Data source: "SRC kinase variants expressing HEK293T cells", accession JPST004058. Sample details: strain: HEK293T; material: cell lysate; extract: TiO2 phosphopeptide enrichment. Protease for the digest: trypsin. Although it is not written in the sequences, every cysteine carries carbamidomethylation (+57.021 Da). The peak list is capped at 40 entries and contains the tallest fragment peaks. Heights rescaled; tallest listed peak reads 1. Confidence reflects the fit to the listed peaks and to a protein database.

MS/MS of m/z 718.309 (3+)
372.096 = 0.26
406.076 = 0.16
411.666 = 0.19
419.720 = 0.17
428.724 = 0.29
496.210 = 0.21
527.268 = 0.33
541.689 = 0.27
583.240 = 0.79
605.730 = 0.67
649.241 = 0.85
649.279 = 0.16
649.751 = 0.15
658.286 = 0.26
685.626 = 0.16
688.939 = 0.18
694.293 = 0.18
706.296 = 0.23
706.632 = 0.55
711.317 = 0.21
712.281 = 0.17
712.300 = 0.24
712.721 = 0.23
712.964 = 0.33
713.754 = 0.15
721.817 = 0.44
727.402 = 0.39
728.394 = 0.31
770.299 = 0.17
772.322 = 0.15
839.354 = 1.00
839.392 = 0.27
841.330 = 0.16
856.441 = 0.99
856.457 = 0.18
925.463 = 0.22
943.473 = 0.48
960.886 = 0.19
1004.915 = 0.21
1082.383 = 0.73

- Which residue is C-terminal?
  Lysine (K)

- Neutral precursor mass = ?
  Taking the proton mass 1.00728 off the m/z and then multiplying by 3 gives 2151.905 Da.

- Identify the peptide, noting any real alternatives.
  KINEELESQY[Phospho]QQSM[Oxidation]DSK
Match confidence: 0.99
Also possible: none found

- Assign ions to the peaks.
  {"int(QY[Phospho])": 372.096, "y7-NH3++": 411.666, "b7-H2O++": 419.720, "b7++": 428.724, "y4": 496.210, "b9-H2O++": 527.268, "y8++": 541.689, "y5": 583.240, "y9++": 605.730, "y10++": 649.241, "b10-NH3++": 649.279, "precursor-H2O+++": 712.300, "y11++": 713.754, "b11++": 721.817, "b6": 727.402, "y12++": 770.299, "y7": 839.354, "b7": 856.441, "b8-H2O": 925.463, "b8": 943.473, "y8": 1082.383}

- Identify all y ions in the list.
  y4, y5, y7, y8, y9, y10, y11 and y12.